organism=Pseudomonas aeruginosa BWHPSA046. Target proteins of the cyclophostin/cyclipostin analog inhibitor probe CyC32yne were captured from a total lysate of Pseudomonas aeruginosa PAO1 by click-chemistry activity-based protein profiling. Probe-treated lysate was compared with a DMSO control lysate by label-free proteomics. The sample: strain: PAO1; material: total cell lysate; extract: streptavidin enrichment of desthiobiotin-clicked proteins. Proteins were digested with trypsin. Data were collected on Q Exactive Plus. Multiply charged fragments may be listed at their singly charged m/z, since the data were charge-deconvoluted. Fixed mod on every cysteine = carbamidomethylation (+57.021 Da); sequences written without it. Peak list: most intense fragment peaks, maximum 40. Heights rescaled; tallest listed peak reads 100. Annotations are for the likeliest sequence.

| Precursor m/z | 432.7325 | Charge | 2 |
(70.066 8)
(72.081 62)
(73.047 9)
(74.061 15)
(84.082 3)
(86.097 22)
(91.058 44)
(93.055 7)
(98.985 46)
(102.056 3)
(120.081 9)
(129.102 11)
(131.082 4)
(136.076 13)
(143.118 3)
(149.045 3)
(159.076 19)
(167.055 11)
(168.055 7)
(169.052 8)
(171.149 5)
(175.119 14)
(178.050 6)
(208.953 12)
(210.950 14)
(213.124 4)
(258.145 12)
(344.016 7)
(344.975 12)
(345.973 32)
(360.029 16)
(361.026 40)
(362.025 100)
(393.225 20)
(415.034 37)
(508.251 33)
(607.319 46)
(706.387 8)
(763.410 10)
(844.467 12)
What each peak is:
175.12: y1 +R
393.23: y3 +FA
508.25: y4 +D
607.32: y5 +V
706.39: y6 +V
763.41: y7 +G
159.08: b2 +TG
258.15: b3 +V
74.06: a1
131.08: a2
72.08: V immonium
120.08: F immonium
Putative peptide: TGVVDFAR
Confidence: 99%
Modified residues: none
Elemental formula: C38H61N11O12
Monoisotopic mass: 863.4501 Da
Intensity explained: 34%
Bond coverage: 6 of 7
Observed mass: 863.450 Da
Order not fixed by the main ion series: F6-A7